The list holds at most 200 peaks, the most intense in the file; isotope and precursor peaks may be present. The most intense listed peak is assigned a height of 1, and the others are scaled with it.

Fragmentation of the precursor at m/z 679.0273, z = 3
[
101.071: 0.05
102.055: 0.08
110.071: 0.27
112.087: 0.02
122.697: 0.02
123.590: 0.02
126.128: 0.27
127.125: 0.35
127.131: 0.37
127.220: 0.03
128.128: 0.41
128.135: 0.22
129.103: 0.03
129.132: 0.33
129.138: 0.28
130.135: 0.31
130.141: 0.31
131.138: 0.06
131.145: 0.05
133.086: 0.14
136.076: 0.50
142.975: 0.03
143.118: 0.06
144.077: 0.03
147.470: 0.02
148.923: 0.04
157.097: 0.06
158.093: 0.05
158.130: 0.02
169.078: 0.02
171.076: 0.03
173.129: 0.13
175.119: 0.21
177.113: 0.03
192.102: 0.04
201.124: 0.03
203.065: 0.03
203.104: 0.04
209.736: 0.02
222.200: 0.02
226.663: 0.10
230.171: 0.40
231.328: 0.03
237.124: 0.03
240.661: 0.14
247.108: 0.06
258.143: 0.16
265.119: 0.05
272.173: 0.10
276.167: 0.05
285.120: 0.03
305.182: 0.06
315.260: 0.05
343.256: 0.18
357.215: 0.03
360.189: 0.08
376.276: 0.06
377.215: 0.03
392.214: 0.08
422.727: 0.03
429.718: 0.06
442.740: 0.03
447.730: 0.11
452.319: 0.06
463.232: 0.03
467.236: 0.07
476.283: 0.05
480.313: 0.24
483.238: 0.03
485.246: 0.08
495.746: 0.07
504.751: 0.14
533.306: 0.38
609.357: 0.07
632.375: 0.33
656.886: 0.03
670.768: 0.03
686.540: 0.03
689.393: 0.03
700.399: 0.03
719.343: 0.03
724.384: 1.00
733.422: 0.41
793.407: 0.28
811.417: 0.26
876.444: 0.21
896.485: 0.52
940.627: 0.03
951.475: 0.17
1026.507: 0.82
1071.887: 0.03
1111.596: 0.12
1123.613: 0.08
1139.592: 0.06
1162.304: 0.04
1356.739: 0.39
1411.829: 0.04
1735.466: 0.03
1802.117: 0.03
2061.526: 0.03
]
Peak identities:
y1+	175.119
y2+	276.167
y3+	377.215
y4+	476.283
y5+	533.306
y6+	632.375
y7+	733.422
y8+	896.485
y11+	1123.613
b1+	343.256
b2+	480.313
b2++	240.661
b3+	609.357
b3++	305.182
b4+	724.384
b5+	811.417
b7++	485.246
b8+	1026.507
b9+	1139.592
y1-NH3+	158.093
y3-NH3+	360.189
b5-H2O+	793.407
b6-H2O++	447.730
b7-H2O+	951.475
b8-H2O++	504.751
a1+	315.260
a2+	452.319
a9+	1111.596
VG-CO internal	129.103
VG internal	157.097
TV-CO internal	173.129
TV internal	201.124
DS internal	203.065
TT internal	203.104
YT-CO internal	237.124
YT-H2O internal	247.108
TVG internal	258.143
YT internal	265.119
TVGV internal	357.215
imm(E)	102.055
imm(H)	110.071
imm(R-NH3)	112.087
imm(Y)	136.076
tag ion	230.171
reporter ion	126.128
reporter ion	127.125
reporter ion	127.131
reporter ion	128.128
reporter ion	128.135
reporter ion	129.132
reporter ion	129.138
reporter ion	130.135
reporter ion	130.141
reporter ion	131.138
reporter ion	131.145
Peptide: (tmt)-IHEDSTGGIYTVGVTTR
Est. probability: 0.99
Not ruled out: none
Elemental formula: C85[13C]4H144N23[15N]O30
Theoretical neutral mass: 2034.0585 Da
Mass error: +0.8 ppm
Bonds covered: 16 of 16
Species: Homo sapiens
Order not fixed by the main ion series: none

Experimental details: Organism of origin: Homo sapiens. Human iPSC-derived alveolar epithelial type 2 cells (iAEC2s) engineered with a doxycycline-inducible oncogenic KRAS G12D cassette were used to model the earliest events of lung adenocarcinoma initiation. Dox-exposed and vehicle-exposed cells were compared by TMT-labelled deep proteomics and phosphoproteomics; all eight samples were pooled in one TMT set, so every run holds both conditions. For digestion, trypsin was used. Spectra were acquired on Q Exactive HF-X. The software merged each recognised isotope cluster into one peak at charge 1.